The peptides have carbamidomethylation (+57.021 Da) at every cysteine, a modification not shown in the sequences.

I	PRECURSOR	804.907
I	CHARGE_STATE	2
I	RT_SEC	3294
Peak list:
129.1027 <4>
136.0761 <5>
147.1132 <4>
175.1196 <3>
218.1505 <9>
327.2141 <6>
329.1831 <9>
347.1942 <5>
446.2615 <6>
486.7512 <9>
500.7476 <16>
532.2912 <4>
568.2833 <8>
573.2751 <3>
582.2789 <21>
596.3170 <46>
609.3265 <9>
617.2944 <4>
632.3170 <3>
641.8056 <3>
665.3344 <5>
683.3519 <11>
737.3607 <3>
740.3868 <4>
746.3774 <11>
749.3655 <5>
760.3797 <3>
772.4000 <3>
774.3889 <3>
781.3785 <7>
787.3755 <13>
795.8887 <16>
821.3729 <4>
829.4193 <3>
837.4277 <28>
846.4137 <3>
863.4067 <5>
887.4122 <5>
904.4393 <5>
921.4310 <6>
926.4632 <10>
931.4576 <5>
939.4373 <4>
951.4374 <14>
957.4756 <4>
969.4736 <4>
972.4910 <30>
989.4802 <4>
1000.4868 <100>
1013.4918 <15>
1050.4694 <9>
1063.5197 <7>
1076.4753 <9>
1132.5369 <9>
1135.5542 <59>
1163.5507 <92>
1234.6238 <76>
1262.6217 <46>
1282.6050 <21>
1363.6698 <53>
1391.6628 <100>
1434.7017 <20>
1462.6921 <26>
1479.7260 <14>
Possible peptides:
1) LGRPGDSPGYYVEAK (99%)
Modifications: none | Monoisotopic mass: 1607.7944 Da | Explained intensity: 80% | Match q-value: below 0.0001 | Taxon: Toxoplasma gondii
Interpreted peaks: 129.1027 -> y1-18, 136.0761 -> imm(Y), 147.1132 -> y1, 218.1505 -> y2, 327.2141 -> b3, 329.1831 -> y3-18, 347.1942 -> y3, 446.2615 -> y4, 500.7476 -> b10(2+), 573.2751 -> b11-18(2+), 582.2789 -> b11(2+), 596.3170 -> b6, 609.3265 -> y5, 641.8056 -> y12(2+), 665.3344 -> b7-18, 683.3519 -> b7, 829.4193 -> y7, 837.4277 -> b9, 926.4632 -> y8, 972.4910 -> a10, 1000.4868 -> b10, 1013.4918 -> y9, 1135.5542 -> a11, 1163.5507 -> b11, 1234.6238 -> a12, 1262.6217 -> b12, 1282.6050 -> y12, 1363.6698 -> a13, 1391.6628 -> b13, 1434.7017 -> a14, 1462.6921 -> b14

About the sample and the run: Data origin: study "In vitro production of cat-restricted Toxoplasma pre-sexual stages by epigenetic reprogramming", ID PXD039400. The study covers Homo sapiens and Toxoplasma gondii RH. The sample: strain: RH AP2XII-1 mAID / AP2XI-2 mAID; material: infected human foreskin fibroblast cells; genotype: AP2XII-1 and AP2XI-2 conditional double knockdown (auxin-inducible degron); treatment: indole-3-acetic acid (AP2 depletion); time: 48 h; medium: DMEM with 10% fetal bovine serum. Proteolysis: trypsin. Spectra from Q Exactive HF.